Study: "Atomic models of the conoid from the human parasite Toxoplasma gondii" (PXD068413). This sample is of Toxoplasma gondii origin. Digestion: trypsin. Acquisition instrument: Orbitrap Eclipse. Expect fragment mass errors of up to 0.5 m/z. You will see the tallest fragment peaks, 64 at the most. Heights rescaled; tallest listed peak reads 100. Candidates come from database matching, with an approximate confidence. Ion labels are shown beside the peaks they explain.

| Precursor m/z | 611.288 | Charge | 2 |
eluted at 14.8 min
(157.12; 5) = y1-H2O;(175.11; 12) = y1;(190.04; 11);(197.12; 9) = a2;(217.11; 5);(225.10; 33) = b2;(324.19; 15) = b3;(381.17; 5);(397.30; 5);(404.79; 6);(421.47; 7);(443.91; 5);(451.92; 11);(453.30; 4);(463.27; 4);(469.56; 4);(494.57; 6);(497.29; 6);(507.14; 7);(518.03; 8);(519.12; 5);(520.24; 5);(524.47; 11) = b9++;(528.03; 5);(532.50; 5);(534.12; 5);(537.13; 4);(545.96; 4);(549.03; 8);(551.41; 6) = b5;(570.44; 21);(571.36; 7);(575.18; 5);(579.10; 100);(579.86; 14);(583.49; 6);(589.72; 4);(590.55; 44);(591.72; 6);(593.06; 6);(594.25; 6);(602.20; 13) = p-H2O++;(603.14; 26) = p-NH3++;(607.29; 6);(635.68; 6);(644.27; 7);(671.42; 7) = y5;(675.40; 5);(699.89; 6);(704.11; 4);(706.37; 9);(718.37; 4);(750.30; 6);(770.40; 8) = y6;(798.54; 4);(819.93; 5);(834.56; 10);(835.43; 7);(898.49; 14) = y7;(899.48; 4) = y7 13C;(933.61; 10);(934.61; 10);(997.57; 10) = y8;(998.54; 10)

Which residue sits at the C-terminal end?
Residue: arginine (R).

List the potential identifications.
SHVQVAYM(+15.99)DR, probability 0.95